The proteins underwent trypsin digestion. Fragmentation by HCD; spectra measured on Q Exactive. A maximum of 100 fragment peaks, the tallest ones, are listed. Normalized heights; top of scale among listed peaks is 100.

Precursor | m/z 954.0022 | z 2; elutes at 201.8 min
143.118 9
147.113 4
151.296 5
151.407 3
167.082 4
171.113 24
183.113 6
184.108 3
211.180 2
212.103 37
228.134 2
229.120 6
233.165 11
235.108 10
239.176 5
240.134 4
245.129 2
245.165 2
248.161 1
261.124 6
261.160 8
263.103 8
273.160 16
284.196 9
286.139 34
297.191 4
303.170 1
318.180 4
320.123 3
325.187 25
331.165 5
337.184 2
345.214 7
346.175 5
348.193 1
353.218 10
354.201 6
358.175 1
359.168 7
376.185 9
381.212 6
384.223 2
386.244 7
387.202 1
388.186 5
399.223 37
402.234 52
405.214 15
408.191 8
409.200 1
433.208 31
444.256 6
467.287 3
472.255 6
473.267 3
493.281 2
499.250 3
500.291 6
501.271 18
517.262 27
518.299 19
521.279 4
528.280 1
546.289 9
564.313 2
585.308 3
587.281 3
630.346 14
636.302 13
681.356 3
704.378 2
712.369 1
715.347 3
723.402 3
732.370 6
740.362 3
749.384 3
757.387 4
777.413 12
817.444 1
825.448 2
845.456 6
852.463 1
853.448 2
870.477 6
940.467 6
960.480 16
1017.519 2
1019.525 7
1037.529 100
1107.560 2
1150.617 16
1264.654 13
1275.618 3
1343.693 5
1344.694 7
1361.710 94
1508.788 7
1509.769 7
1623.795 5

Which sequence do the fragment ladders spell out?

With a charge of 2+, the precursor at m/z 954.0022 amounts to 1905.990 Da as a neutral molecule.

The y series goes from the C-terminus, and its starting value is water plus a proton (19.018):
y1 147.113: +128.095 = K
y2 248.161: +101.048 = T
y3 345.214: +97.053 = P
y4 402.234: +57.020 = G
y5 517.262: +115.028 = D
y6 630.346: +113.084 = L/I
y7 777.413: +147.067 = F
y8 940.467: +163.054 = Y
y9 1037.529: +97.062 = P
y10 1150.617: +113.088 = L/I
y11 1264.654: +114.037 = N
y12 1361.710: +97.056 = P
y13 1508.788: +147.078 = F
y14 1623.795: +115.007 = D
Last y -> MH+ (whole peptide): 283.20 = a gap (residues unknown)

b series, read from the N-terminus, beginning at a proton (1.007):
b2 171.113: +170.106 = possibly A + V, or G + L/I
b3 284.196: +113.083 = L/I
b4 399.223: +115.027 = D
b5 546.289: +147.066 = F
b7 757.387: +211.098 = possibly N + P
b8 870.477: +113.090 = L/I

Reading, N- to C-terminus: [170.106]LDFPNLPYFLDGPTK (unresolved stretches are given as masses). I and L are not distinguished.

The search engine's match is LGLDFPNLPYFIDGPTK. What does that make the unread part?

170.106: LG, 170.106 by calculation
Whole peptide: calculated 1905.988 Da, measured 1905.990.

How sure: confident
Explained peaks:
y_1 147.113
y_2 248.161
y_3 345.214
y_4 402.234
y_5 517.262
y_6 630.346
y_7 777.413
y_8 940.467
y_9 1037.529
y_10 1150.617
y_11 1264.654
y_12 1361.710
y_12++ 681.356
y_13 1508.788
y_14 1623.795
b_2 171.113
b_3 284.196
b_4 399.223
b_5 546.289
b_7 757.387
b_8 870.477
y_4-H2O 384.223
y_5-H2O 499.250
y_9-H2O 1019.525
y_12-H2O 1343.693
y_12-NH3 1344.694
b_4-H2O 381.212
b_5-H2O 528.280
b_7-NH3 740.362
b_8-H2O 852.463
b_8-NH3 853.448
a_2 143.118
a_5 518.299
internal-PN-CO 184.108
internal-PN 212.103
internal-NL 228.134
internal-LD 229.120
internal-FI-CO 233.165
internal-DF-CO 235.108
internal-FP 245.129
internal-PY 261.124
internal-FI 261.160
internal-DF 263.103
internal-GLD 286.139
internal-PNL 325.187
internal-FPN 359.168
internal-LDF 376.185
internal-PYF 408.191
internal-GLDF 433.208
internal-FPNL 472.255
internal-LPYF 521.279
internal-PYFID 636.302
internal-PNLPYF 732.370